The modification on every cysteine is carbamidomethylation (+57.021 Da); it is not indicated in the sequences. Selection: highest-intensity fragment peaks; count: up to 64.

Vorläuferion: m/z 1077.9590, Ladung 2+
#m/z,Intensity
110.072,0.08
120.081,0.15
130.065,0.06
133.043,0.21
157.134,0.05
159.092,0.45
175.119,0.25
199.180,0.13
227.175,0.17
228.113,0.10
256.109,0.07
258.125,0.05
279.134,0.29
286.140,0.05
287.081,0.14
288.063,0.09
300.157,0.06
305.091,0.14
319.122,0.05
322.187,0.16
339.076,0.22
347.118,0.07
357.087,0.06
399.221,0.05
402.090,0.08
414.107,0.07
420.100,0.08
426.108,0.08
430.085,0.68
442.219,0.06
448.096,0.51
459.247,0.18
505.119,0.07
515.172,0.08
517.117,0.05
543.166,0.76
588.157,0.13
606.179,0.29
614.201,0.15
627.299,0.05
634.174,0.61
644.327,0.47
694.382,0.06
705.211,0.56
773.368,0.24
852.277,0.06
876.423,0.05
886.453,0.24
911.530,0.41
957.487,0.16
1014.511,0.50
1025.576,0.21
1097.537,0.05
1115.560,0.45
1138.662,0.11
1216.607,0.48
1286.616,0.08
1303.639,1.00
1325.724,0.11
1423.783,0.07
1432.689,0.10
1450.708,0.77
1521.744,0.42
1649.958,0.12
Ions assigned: nothing assigned
Best match: no confident match

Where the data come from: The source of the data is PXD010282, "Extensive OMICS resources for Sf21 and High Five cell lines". Species listed for the study: Spodoptera frugiperda and Trichoplusia ni. Conditions of this sample: strain: Sf21; material: cells; extract: tryptic peptides, high pH reversed-phase prefractionated; method: MaxQuant Andromeda peak list, HCD FTMS. Digestion protease: trypsin. Charge deconvolution was applied to those fragments whose charge was readable.